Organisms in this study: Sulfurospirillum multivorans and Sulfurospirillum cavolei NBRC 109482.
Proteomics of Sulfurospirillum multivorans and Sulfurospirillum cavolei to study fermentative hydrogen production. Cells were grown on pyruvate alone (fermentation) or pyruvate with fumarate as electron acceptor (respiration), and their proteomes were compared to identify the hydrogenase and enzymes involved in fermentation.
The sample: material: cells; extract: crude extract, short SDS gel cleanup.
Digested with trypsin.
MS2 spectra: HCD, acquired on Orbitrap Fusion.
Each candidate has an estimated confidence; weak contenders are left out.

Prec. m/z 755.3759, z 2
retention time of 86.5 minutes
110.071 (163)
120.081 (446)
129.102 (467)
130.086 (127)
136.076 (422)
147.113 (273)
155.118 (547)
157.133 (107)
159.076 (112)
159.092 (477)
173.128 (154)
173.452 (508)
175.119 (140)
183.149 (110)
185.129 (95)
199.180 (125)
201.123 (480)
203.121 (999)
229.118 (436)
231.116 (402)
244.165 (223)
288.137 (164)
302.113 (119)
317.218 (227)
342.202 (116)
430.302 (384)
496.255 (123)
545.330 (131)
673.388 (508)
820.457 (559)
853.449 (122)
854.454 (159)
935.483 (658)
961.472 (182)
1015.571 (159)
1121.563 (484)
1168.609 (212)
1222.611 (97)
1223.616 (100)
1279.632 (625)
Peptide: VMGTWDFGADLGLK
Posterior probability: 0.99
Not ruled out: n/a
Molecular formula: C69H104N16O20S; Explained intensity: 69%; Source protein: Aldehyde oxidoreductase (SMUL_2101, A0AA86AMD8); Residues the ladder does not order: V1-M2, G8-A9, G12-L13
Annotation: a2 (203.121), y9 (935.483), y12 (1279.632), y8 (820.457), y7 (673.388), y10 (1121.563), internal-DL-CO (201.123), W immonium (159.092), y1-H2O (129.102), F immonium (120.081), internal-DL (229.118), b2 (231.116), y4 (430.302), y1 (147.113), y3 (317.218), b3 (288.137), y5 (545.330), y1-NH3 (130.086), internal-WD (302.113), internal-GT (159.076), y11 M+1 (1223.616), y11 (1222.611)